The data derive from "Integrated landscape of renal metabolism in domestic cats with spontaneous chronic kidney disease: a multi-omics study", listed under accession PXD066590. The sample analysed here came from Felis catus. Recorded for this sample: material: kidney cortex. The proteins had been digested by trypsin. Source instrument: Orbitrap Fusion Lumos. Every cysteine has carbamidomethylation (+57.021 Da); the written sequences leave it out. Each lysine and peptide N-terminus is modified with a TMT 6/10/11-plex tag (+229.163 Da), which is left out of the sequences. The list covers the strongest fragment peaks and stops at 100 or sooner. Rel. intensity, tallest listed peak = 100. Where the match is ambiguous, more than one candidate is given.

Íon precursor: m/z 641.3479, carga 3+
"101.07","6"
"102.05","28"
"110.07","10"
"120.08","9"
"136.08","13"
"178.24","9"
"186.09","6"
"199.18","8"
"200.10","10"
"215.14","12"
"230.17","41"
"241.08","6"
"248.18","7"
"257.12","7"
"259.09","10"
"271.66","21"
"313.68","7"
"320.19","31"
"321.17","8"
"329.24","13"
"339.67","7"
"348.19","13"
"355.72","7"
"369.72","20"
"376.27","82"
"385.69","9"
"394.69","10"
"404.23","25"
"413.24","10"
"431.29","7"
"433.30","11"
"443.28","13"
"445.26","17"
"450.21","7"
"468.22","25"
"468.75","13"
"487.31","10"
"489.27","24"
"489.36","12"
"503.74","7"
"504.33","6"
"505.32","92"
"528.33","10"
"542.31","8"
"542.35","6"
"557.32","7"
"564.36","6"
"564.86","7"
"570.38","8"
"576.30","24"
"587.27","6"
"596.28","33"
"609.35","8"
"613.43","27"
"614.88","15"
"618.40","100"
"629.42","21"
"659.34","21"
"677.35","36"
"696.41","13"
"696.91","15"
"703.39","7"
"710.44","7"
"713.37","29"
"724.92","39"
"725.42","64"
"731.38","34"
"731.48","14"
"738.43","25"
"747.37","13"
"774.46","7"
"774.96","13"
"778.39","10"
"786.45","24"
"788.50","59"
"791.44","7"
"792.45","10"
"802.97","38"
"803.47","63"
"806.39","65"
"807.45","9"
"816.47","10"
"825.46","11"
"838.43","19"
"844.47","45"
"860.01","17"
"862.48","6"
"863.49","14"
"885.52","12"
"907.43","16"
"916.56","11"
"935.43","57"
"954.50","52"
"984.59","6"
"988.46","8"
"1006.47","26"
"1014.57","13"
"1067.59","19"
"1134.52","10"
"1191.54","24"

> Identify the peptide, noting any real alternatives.
AGMSTEQ(deam)AQGLLEK
Assignment confidence: very high

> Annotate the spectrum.
618.40 → y3
505.32 → y2
376.27 → y1
806.39 → b6
788.50 → y5
935.43 → b7
230.17 → whole tag
677.35 → b5
102.05 → immonium E
1006.47 → b8
489.27 → b3
1191.54 → b10
576.30 → b4
659.34 → b5-H2O
907.43 → a7
731.48 → y4
916.56 → y6
487.31 → y2-H2O
413.24 → int. GLLE
1134.52 → b9
778.39 → a6
988.46 → b8-H2O
257.12 → int. AQG
101.07 → immonium Q

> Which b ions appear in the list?
b3, b4, b5, b6, b7, b8, b9 and b10.

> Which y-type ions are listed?
y1, y2, y3, y4, y5 and y6.